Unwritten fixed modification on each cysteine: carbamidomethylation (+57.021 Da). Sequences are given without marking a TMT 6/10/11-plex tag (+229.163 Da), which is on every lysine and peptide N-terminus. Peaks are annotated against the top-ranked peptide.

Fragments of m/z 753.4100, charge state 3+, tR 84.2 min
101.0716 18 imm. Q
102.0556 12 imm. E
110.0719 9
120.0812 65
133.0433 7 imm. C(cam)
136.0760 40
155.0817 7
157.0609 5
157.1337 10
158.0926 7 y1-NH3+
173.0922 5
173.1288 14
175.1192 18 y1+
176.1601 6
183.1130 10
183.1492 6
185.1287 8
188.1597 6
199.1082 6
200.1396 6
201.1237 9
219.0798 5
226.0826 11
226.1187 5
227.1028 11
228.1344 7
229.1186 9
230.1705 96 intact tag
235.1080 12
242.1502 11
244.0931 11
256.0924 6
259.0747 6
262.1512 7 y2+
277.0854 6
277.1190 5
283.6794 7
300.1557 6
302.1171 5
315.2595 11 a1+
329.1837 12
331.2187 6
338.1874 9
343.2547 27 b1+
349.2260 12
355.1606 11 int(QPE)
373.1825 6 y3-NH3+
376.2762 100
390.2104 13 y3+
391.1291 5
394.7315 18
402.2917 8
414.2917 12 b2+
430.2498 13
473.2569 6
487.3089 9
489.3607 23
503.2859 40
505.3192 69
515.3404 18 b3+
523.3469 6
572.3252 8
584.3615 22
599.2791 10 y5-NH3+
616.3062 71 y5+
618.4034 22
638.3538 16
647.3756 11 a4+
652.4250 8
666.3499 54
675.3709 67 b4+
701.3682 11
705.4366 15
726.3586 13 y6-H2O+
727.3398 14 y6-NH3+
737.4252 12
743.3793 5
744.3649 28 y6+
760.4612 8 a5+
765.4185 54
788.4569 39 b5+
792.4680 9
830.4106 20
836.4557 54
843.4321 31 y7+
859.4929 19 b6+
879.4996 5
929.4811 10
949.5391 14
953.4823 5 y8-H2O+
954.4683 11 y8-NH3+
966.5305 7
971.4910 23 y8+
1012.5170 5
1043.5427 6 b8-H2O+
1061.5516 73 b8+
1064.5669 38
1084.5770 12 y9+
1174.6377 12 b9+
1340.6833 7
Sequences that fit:
1) LATCLASDLLQVQPEQSR (almost certain, 99%)
Modified residues: only the fixed ones; Elemental formula: C93[13C]4H165N26[15N]O32S; Error: +6.3 ppm; Bonds covered: 15 of 17; Protein match: Kelch-like protein 30 (Klhl30, Q8C3F7); Residues: 179-196; Organism: Mus musculus; Neutral mass: 2257.208 Da; Residues the ladder does not order: S7-D8, P14-E15

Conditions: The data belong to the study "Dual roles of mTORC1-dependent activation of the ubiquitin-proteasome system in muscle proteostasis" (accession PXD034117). This one is from Mus musculus. Sample details: material: skeletal muscle. Enzyme: trypsin. MS instrument: Q Exactive HF.